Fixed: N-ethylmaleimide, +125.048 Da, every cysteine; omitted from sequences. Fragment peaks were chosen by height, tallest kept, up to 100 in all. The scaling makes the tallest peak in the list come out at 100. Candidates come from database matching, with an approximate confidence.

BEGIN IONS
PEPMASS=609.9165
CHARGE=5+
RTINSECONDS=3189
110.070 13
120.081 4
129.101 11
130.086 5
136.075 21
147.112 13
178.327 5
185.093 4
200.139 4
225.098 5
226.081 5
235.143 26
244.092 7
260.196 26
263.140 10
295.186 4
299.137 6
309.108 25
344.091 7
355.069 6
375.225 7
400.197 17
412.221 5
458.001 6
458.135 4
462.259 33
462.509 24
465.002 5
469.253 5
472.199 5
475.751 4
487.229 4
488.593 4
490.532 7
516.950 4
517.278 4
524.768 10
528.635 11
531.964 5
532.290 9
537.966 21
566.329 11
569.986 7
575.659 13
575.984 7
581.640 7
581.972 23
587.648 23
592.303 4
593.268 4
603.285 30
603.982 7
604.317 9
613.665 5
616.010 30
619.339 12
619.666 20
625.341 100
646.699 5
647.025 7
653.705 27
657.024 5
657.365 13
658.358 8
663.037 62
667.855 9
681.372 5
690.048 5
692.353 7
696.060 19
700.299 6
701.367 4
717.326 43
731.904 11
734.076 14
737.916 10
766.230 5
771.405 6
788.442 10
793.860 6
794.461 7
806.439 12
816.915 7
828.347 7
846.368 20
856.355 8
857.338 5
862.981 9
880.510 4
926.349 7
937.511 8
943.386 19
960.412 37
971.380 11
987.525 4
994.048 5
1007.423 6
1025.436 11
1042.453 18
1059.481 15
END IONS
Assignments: {"b17^3+": 625.341, "b18^3+": 663.037, "y5": 717.326, "y7": 960.412, "y4": 603.285, "y2": 260.196, "a2": 235.143, "b16^3+": 587.648, "immonium Y": 136.075, "y6": 846.368, "b19^3+": 696.060, "y7-NH3": 943.386, "y8-NH3": 1042.453, "b3": 400.197, "y8": 1059.481, "b20^3+": 734.076, "y1": 147.112, "immonium H": 110.070, "y1-H2O": 129.101, "b13^2+": 731.904, "b2": 263.140, "b12^2+": 667.855, "b17^2+": 937.511, "y3": 375.225, "y6-H2O": 828.347, "int. CD": 344.091, "int. NE": 244.092, "int. PSN": 299.137, "y5-NH3": 700.299, "int. PSNI": 412.221, "y1-NH3": 130.086, "int. NE-H2O": 226.081, "b18^2+": 994.048, "y7-NH3^2+": 472.199, "int. HS": 225.098, "b9^2+": 475.751, "b4": 487.229, "int. NCD": 458.135, "int. PS": 185.093}
Interpretation: YVHSAGVVHRDLKPSNILVNENCDLK
Assignment confidence: confident
Alternative assignments: none in contention
Mods: only the fixed ones
Mass error: -1.3 ppm
Explained intensity: 53%
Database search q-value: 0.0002
Neutral mass: 3044.546 Da

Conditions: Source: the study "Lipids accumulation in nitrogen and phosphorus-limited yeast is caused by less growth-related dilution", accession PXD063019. Species in the dataset: Yarrowia lipolytica and Rhodotorula toruloides. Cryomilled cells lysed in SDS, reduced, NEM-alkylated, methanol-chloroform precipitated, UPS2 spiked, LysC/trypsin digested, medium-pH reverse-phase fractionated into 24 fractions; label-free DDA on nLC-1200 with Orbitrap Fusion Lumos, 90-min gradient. Proteins were cut into peptides with trypsin. Precursors were fragmented using HCD.